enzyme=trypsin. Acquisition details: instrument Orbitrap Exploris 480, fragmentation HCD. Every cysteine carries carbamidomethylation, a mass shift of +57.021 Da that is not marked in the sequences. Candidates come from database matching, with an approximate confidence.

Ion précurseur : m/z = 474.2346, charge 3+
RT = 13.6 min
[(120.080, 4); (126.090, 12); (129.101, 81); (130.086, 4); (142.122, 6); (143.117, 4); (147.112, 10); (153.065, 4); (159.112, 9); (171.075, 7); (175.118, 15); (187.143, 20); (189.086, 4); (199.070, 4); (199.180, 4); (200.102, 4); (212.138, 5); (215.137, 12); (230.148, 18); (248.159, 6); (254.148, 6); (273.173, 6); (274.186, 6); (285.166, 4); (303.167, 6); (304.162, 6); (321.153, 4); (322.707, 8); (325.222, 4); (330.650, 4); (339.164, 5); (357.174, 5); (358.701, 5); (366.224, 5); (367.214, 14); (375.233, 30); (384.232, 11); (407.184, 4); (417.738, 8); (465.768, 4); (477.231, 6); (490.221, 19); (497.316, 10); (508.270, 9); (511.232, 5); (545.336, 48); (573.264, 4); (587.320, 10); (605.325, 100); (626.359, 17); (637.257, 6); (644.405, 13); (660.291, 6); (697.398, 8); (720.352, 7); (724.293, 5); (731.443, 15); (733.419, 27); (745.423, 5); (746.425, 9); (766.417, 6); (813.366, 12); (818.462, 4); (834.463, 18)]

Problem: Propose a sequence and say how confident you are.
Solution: RQVLEASM[Oxidation]GEER
Confidence: firm
Could also be: none

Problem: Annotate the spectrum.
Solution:
- y4, 490.22
- b5, 626.36
- y1, 175.12
- b3, 384.23
- b4, 497.32
- b6, 697.40
- y2, 304.16
- y5, 637.26
- y6-CH4SO, 660.29
- b7-H2O, 766.42
- y6, 724.29
- b3-H2O, 366.22
- b2, 285.17

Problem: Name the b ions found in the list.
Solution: b2, b3, b4, b5 and b6.

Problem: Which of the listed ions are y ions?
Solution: y1, y2, y4, y5 and y6.

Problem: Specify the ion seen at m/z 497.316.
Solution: Ion: b4. m/z: 497.316. Corresponds to the first 4 residues (RQVL), charge 1+.

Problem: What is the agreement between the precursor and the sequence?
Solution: The error is +3.1 ppm relative to the theoretical m/z of 474.2332.